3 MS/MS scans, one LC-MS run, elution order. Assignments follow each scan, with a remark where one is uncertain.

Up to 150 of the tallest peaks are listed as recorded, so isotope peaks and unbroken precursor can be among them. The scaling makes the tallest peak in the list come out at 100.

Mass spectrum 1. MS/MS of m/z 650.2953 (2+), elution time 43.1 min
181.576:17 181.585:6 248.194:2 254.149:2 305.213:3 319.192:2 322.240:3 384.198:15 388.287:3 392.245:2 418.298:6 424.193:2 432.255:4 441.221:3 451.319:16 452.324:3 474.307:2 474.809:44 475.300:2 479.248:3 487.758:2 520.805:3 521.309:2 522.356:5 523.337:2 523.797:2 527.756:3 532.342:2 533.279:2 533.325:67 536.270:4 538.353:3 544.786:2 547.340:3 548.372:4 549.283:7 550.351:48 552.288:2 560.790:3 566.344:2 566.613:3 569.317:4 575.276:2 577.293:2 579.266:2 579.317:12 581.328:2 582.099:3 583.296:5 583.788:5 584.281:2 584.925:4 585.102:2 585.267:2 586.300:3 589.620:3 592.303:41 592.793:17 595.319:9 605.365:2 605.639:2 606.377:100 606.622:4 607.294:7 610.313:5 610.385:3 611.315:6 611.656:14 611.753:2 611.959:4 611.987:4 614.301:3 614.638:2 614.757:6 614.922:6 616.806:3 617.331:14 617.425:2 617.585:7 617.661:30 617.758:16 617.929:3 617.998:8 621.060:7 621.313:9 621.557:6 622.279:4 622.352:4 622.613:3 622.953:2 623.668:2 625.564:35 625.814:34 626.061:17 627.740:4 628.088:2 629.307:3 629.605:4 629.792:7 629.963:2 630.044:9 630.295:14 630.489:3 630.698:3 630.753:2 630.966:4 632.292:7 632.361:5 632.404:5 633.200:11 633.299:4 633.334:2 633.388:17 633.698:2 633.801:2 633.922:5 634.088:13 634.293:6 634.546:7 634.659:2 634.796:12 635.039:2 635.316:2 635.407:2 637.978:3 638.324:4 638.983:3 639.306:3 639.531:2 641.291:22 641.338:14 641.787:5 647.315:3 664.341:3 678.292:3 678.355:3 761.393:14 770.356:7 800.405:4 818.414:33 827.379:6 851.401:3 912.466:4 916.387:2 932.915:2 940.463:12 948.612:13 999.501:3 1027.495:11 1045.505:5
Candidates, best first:
#1 (ac)-ANRGPS(ph)YGLSR: 90%
PTMs: acetylation on the N-terminus and phosphorylation on S6
Error: -0.6 ppm
Explained intensity: 14%
Order not fixed by the main ion series: A1-R3, P5-S6, G8-R11
Interpreted peaks: y4 at 432.26; y5 at 595.32; y8 at 916.39; b3 at 384.20; b4 at 441.22; y6-H3PO4 at 664.34; y7-H3PO4 at 761.39; y8-H3PO4 at 818.41; y9-H3PO4++ at 487.76; y10-H3PO4++ at 544.79; y10-NH3++ at 585.27; b4-NH3 at 424.19; b6-H3PO4 at 607.29; b7-H3PO4 at 770.36; b8-H3PO4 at 827.38; b9-H3PO4 at 940.46; b10-H3PO4 at 1027.50; precursor-H2O++ at 641.29; precursor-H2O++ iso1 at 641.79

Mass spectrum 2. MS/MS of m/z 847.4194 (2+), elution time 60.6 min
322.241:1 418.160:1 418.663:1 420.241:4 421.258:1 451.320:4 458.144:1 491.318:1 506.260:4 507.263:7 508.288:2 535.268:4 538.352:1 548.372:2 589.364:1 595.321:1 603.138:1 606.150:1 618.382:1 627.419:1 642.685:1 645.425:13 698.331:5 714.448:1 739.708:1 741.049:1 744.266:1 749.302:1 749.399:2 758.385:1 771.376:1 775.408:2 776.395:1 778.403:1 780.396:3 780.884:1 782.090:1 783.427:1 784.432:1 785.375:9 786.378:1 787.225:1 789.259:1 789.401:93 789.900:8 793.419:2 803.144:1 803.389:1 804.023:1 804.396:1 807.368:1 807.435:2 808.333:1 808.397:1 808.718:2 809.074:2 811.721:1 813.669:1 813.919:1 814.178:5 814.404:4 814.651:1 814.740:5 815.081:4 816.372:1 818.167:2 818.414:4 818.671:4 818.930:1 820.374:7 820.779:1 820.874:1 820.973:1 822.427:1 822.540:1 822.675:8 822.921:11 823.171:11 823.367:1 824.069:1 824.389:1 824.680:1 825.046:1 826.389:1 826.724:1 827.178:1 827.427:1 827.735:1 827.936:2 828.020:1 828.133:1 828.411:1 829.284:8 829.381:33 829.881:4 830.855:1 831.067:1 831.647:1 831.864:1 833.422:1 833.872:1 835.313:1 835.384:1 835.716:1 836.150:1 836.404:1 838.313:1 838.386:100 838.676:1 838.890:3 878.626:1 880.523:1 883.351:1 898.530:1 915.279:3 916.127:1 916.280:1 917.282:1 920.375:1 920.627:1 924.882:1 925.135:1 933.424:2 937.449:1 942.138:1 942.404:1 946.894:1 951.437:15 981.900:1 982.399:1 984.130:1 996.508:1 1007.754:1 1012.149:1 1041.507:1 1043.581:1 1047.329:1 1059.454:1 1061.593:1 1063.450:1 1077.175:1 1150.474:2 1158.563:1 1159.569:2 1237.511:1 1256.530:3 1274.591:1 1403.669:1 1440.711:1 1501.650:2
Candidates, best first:
#1 (tmtpro)-DDYPSS(ph)PPK(tmtpro): 70%
#2 (tmtpro)-DDYPS(ph)SPPK(tmtpro): 20%
The site of the modification is ambiguous.
Interpreted peaks for the leading candidate: y1 at 451.32; y2 at 548.37; y3 at 645.43; y6 at 996.51; y7 at 1159.57; y8 at 1274.59; b1 at 420.24; b2 at 535.27; b3 at 698.33; y3-H2O at 627.42; y4-H3PO4 at 714.45; y6-H3PO4 at 898.53; y7-H3PO4 at 1061.59; b6-H3PO4 at 951.44

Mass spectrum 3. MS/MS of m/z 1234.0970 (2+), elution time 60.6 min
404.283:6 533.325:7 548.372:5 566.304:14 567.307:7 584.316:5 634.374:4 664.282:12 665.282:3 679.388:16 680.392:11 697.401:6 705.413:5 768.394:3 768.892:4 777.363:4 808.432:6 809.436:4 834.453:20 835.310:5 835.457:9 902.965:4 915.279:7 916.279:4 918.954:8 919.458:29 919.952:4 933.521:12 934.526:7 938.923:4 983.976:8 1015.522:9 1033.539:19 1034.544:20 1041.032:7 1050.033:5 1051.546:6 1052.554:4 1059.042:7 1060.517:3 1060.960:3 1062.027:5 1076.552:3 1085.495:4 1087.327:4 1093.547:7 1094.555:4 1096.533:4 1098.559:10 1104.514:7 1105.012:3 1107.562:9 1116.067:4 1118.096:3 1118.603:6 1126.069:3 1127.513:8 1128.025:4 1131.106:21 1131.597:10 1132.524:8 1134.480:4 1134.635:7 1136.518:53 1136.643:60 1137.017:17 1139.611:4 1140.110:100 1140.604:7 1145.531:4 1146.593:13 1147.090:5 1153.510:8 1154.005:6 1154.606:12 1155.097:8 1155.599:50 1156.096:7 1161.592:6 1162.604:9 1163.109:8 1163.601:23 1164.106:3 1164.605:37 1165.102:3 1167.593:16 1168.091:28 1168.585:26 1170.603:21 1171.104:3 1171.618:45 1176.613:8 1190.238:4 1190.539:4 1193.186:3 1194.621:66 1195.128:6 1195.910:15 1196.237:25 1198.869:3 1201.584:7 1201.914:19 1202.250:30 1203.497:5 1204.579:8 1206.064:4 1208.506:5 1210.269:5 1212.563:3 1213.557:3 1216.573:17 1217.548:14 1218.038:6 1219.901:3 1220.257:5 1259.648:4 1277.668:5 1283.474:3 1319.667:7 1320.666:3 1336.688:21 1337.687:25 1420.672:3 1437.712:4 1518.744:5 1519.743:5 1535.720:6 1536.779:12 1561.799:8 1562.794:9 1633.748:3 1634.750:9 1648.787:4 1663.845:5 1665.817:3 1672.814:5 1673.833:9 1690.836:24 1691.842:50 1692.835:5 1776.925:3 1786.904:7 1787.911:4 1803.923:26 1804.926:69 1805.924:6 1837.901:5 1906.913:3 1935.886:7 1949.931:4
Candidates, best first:
#1 (tmtpro)-VETAEVC(cam)SRPQELPQS(ph)PR: 99%
PTMs: a TMTpro tag on the N-terminus, carbamidomethylation on C7 and phosphorylation on S16
Error: -4.2 ppm
Explained intensity: 21%
Order not fixed by the main ion series: S8-R9, P10-Q11, P14-R18
Interpreted peaks: y5 at 664.28; y6 at 777.36; y13 at 1633.75; b1 at 404.28; b2 at 533.33; b3 at 634.37; b4 at 705.41; b5 at 834.45; b6 at 933.52; b7 at 1093.55; b9 at 1336.69; b11 at 1561.80; b12 at 1690.84; b13 at 1803.92; y5-H3PO4 at 566.30; y6-H3PO4 at 679.39; y7-H3PO4 at 808.43; y9-H3PO4 at 1033.54; y13-H3PO4++ at 768.39; y16-H3PO4++ at 918.95; b9-NH3 at 1319.67; b12-H2O at 1672.81; b13-NH3 at 1786.90; y5-H3PO4 iso1 at 567.31; y5 iso1 at 665.28; y6-H3PO4 iso1 at 680.39; y13-H3PO4++ iso1 at 768.89; y7-H3PO4 iso1 at 809.44; b5 iso1 at 835.46; b6 iso1 at 934.53; y9-H3PO4 iso1 at 1034.54; b7 iso1 at 1094.56; b9-NH3 iso1 at 1320.67; b9 iso1 at 1337.69; b11 iso1 at 1562.79; b13-NH3 iso1 at 1787.91

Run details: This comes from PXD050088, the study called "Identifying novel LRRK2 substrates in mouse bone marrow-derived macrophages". Sampled organism(s): Mus musculus. Sample details: material: bone marrow-derived macrophages. Peptides were produced with trypsin as the protease. Spectra were recorded on Orbitrap Eclipse using CID fragmentation.